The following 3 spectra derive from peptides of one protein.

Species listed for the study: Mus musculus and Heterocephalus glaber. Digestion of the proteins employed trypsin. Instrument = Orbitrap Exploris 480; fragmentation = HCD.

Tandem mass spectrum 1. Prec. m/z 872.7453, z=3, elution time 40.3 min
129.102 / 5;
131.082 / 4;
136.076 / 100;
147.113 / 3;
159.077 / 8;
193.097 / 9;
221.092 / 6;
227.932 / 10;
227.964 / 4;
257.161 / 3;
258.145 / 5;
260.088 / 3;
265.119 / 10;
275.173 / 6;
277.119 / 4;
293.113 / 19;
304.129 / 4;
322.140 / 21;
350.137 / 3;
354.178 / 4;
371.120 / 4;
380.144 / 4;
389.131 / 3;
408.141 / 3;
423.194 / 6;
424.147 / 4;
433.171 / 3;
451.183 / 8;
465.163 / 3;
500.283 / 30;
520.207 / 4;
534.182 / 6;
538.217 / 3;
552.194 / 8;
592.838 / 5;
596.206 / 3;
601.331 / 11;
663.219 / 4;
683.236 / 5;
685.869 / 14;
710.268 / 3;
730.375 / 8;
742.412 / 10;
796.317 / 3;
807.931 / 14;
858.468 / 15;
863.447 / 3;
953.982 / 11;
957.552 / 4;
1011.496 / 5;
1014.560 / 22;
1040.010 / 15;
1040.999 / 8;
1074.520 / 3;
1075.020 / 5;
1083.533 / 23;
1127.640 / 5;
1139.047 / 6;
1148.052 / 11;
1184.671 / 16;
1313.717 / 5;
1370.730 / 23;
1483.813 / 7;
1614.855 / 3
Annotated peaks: 147.113 y1 | 275.173 y2 | 500.283 y4 | 601.331 y5 | 730.375 y6 | 858.468 y7 | 1014.560 y9 | 1127.640 y10 | 1184.671 y11 | 592.838 y11 2+ | 1313.717 y12 | 1370.730 y13 | 685.869 y13 2+ | 1483.813 y14 | 742.412 y14 2+ | 1614.855 y15 | 807.931 y15 2+ | 953.982 y17 2+ | 1011.496 y18 2+ | 1040.010 y19 2+ | 1083.533 y20 2+ | 1148.052 y21 2+ | 159.077 b2 | 322.140 b3 | 451.183 b4 | 538.217 b5 | 710.268 b7 | 129.102 y1-H2O | 257.161 y2-H2O | 258.145 y2-NH3 | 863.447 y16-H2O 2+ | 1074.520 y20-H2O 2+ | 1075.020 y20-NH3 2+ | 1139.047 y21-H2O 2+ | 304.129 b3-H2O | 433.171 b4-H2O | 520.207 b5-H2O | 131.082 a2 | 193.097 int. GY-CO | 221.092 int. GY | 260.088 int. SGD | 265.119 int. YE-CO | 293.113 int. YE | 350.137 int. GYE | 354.178 int. PQQ | 380.144 int. YES | 389.131 int. ESGD | 408.141 int. DYE | 465.163 int. GDYE | 136.076 imm. Y
Proposed sequence: TGYESGDYEMLGEGLGVKETPQQK
Probability correct: 99%

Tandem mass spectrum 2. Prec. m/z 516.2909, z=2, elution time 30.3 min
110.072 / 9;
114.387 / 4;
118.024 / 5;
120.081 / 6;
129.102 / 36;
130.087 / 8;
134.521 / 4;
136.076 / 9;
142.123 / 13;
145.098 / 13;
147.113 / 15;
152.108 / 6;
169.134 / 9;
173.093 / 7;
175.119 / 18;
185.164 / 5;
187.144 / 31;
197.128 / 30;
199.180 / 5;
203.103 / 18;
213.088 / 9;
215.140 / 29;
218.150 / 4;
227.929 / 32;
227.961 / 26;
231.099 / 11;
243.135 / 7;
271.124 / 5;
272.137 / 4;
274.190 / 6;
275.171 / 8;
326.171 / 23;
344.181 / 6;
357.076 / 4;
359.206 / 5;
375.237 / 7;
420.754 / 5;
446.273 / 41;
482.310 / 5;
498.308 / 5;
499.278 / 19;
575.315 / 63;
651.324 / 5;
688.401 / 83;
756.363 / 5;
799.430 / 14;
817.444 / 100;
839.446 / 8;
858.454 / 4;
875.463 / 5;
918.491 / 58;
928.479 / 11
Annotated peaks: 175.119 y1 | 274.190 y2 | 375.237 y3 | 446.273 y4 | 575.315 y5 | 688.401 y6 | 817.444 y7 | 918.491 y8 | 215.140 b2 | 344.181 b3 | 799.430 y7-H2O | 197.128 b2-H2O | 326.171 b3-H2O | 839.446 b8-H2O | 187.144 a2 | 145.098 int. AT-CO | 173.093 int. AT | 203.103 int. TE-CO | 213.088 int. TE-H2O | 231.099 int. TE | 243.135 int. EL
Proposed sequence: LTELEATVR
Probability correct: 99%

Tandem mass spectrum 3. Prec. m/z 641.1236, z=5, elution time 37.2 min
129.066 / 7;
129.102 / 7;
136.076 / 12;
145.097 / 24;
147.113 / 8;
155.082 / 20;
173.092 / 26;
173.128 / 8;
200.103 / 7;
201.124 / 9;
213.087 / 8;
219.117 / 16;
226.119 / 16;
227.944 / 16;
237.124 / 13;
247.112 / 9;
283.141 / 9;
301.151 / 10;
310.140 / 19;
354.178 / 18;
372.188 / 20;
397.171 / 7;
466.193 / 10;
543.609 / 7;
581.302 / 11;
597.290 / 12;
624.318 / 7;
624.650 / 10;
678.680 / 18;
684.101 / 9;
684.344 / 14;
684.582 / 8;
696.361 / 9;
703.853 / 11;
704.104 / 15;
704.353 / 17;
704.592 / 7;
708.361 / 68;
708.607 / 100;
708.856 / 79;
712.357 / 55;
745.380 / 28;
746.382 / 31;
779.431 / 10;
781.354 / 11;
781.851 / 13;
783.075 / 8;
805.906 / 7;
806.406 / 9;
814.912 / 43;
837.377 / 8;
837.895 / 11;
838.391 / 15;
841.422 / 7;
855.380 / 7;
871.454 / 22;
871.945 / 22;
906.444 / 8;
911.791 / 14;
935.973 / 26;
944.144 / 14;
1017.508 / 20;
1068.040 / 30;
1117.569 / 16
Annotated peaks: 147.113 y1 | 145.097 y3 2+ | 746.382 y13 2+ | 814.912 y14 2+ | 543.609 y14 3+ | 871.454 y15 2+ | 581.302 y15 3+ | 935.973 y16 2+ | 624.318 y16 3+ | 1017.508 y17 2+ | 678.680 y17 3+ | 1068.040 y18 2+ | 712.357 y18 3+ | 1117.569 y19 2+ | 745.380 y19 3+ | 783.075 y20 3+ | 911.791 y24 3+ | 944.144 y25 3+ | 173.092 b2 | 301.151 b4 | 372.188 b5 | 855.380 b10 | 684.344 b20 3+ | 129.102 y1-H2O | 201.124 y2-NH3 | 805.906 y14-H2O 2+ | 806.406 y14-NH3 2+ | 155.082 b2-H2O | 226.119 b3-H2O | 283.141 b4-H2O | 354.178 b5-H2O | 837.377 b10-H2O | 129.066 int. AG | 200.103 int. QA | 213.087 int. PD | 310.140 int. PPD | 397.171 int. PPDS | 597.290 int. PPDSSL | 136.076 imm. Y | 624.650 y16 3+ isotope
Proposed sequence: ATAGAPPDSSLVTYELHSRPEQDKFSQAAK
Probability correct: 99%

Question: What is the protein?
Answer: Dynactin subunit 2 (Dctn2, Q99KJ8, Mus musculus).

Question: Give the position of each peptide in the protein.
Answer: TGYESGDYEMLGEGLGVKETPQQK (79-102), ATAGAPPDSSLVTYELHSRPEQDKFSQAAK (195-224), LTELEATVR (232-240).

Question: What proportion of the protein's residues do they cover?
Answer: Sequence coverage is 16% (63 of 402 residues).